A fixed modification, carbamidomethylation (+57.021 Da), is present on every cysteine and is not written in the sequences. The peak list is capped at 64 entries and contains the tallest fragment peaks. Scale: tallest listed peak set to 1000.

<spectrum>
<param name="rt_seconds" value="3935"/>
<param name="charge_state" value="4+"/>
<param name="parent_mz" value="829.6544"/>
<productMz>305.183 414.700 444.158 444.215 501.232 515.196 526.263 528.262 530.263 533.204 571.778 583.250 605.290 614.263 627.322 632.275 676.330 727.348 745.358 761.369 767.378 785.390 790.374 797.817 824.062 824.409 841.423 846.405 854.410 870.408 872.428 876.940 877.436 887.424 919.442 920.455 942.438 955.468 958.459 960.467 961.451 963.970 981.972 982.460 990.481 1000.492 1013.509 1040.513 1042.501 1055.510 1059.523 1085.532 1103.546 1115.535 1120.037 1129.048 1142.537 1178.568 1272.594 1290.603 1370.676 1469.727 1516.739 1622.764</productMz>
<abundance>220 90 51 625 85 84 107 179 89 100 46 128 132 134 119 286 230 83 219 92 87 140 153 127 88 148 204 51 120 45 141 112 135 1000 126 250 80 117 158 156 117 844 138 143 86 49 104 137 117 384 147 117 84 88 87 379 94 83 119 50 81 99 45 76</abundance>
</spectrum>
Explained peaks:
y9	887.424
y21(2+)	963.970
y9(2+)	444.215
y11	1055.510
y25(2+)	1129.048
b7	632.275
y20(2+)	920.455
y7	676.330
y3	305.183
b8	745.358
y18(2+)	841.423
y11(2+)	528.262
y10	958.459
y8	790.374
b11	1059.523
y19(2+)+i	877.436
b7-H2O	614.263
y6	605.290
internal-PNANAD	583.250
b14-H2O	1272.594
b11-NH3	1042.501
y21-NH3(2+)	955.468
y24(2+)	1085.532
y19(2+)	876.940
y22(2+)	1013.509
b6	533.204
y12	1142.537
y27(3+)	824.062
y25-H2O(2+)	1120.037
b6-H2O	515.196
b8-H2O	727.348
y26(2+)	1178.568
b10-H2O	942.438
b5-H2O	444.158
b9	846.405
b14	1290.603
y12(2+)	571.778
y9-NH3	870.408
Sequences that fit:
  MGGTDAVITNVSGSVSSAGRPASASPAPNANADGTK, secure
PTMs: none; Chemical formula: C134H223N43O53S; Calculated mass: 3314.5797 Da; Protein match: BCL-6 corepressor (BCOR, Q6W2J9); Protein positions: 547-582; Observed mass: 3314.588 Da; Residues whose order the peaks leave open: M1-A6, G13-S14, G19-A24, N31-D33, G34-K36

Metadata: organism=Homo sapiens. Conditions of this sample: treatment: SP1 motif DNA; method: label-free; reduction/alkylation: TCEP and MMTS. For digestion, trypsin was used. Fragmentation = HCD.